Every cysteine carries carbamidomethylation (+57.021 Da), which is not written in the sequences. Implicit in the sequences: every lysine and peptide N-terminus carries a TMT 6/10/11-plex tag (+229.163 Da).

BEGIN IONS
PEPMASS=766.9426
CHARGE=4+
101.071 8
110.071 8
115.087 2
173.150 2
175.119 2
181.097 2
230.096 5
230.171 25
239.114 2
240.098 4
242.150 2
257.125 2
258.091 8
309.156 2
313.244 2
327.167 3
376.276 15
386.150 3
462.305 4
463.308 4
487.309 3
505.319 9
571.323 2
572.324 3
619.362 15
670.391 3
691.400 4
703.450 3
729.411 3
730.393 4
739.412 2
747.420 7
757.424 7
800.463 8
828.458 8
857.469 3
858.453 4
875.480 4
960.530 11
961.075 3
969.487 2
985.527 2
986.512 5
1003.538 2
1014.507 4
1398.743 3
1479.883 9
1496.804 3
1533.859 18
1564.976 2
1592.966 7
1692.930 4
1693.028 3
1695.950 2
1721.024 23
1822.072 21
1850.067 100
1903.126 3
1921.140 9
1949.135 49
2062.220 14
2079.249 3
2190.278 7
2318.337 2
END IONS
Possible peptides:
1. YKNEKELQEVIQQQNEK	confident, 99%
PTMs: only the fixed ones
Formula: C124[13C]16H230N30[15N]4O41
Precursor error: +1.2 ppm
Matched intensity: 71%
Cleavages seen: 12 of 16
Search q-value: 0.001
Taxon: Homo sapiens
Fragment ions: {"101.071": "immonium Q", "230.171": "whole tag", "242.150": "int(LQ)", "257.125": "int(QQ)", "376.276": "y1", "487.309": "y2-H2O", "505.319": "y2", "619.362": "y3", "691.400": "y13+++", "729.411": "y4-H2O", "730.393": "y4-NH3", "747.420": "y4", "857.469": "y5-H2O", "858.453": "y5-NH3", "875.480": "y5", "985.527": "y6-H2O", "986.512": "y6-NH3", "1003.538": "y6", "1479.883": "b6", "1564.976": "a7", "1592.966": "b7", "1693.028": "a8", "1721.024": "b8", "1822.072": "a9", "1850.067": "b9", "1921.140": "a10", "1949.135": "b10", "2062.220": "b11", "2190.278": "b12", "2318.337": "b13"}

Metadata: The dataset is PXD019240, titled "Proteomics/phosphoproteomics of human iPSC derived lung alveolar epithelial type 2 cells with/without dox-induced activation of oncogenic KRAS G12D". The specimen is from Homo sapiens. Sample details: strain: iPSC line with NKX2-1 GFP and SFTPC tdTomato reporters; material: iPSC-derived alveolar epithelial type 2 cells; genotype: doxycycline-inducible KRAS G12D in AAVS1; extract: whole proteome; tmt mix: doxycycline vs vehicle. Enzymatic digestion was performed using trypsin. MS instrument: Q Exactive HF-X. Where isotope peaks gave a fragment's charge, it was converted to its singly charged m/z.